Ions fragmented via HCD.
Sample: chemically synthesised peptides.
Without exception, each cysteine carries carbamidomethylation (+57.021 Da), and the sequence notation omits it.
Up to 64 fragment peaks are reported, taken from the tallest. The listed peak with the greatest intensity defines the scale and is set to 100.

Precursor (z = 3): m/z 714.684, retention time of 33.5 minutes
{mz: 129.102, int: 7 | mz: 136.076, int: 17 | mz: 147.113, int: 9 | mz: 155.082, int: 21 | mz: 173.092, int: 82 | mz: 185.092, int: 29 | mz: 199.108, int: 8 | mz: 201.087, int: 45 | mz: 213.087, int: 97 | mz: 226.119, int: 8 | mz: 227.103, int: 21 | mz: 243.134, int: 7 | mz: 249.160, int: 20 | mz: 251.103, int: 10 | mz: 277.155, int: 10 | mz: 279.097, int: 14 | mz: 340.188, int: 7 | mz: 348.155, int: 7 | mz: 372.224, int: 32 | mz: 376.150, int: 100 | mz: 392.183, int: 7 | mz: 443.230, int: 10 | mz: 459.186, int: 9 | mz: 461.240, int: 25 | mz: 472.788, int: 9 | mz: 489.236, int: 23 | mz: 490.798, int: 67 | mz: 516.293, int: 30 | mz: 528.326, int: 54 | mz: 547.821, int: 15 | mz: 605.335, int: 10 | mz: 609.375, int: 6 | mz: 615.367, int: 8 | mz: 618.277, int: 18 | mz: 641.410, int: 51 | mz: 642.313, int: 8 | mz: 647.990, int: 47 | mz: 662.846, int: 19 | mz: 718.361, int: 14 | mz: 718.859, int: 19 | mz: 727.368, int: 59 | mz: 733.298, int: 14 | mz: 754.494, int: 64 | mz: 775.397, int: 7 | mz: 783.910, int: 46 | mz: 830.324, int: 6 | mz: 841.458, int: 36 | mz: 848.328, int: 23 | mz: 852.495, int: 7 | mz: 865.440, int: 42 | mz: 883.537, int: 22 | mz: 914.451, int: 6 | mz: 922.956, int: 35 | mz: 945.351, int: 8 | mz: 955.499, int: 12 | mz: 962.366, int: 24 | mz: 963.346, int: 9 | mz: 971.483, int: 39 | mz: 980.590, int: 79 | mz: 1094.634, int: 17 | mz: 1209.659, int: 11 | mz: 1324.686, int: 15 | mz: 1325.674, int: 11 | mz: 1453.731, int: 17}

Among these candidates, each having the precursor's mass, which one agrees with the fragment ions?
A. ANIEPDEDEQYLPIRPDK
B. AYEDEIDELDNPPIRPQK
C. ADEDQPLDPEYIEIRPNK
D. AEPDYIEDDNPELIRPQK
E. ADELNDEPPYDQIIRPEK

D
Matching the b and y ions to the spectrum gives 1 for A, 4 for B, 1 for C, 21 for D and 2 for E.

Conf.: secure, 99%
Peak identities: 147.113 = y1; 372.224 = y3; 528.326 = y4; 641.410 = y5; 754.494 = y6; 883.537 = y7; 980.590 = y8; 490.798 = y8++; 1094.634 = y9; 547.821 = y9++; 1209.659 = y10; 605.335 = y10++; 1324.686 = y11; 662.846 = y11++; 1453.731 = y12; 727.368 = y12++; 783.910 = y13++; 865.440 = y14++; 922.956 = y15++; 971.483 = y16++; 647.990 = y16+++; 201.087 = b2; 129.102 = y1-H2O; 718.361 = y12-H2O++; 718.859 = y12-NH3++; 775.397 = y13-NH3++; 914.451 = y15-NH3++; 173.092 = a2; 185.092 = internal PD-CO; 199.108 = internal EP-CO; 213.087 = internal PD; 226.119 = internal PQ; 227.103 = internal EP; 243.134 = internal IE; 249.160 = internal YI-CO; 251.103 = internal DY-CO; 277.155 = internal YI; 279.097 = internal DY; 340.188 = internal PEL; 376.150 = internal PDY; 392.183 = internal DYI; 489.236 = internal PDYI; 609.375 = internal PELIR; 618.277 = internal PDYIE; 136.076 = imm(Y)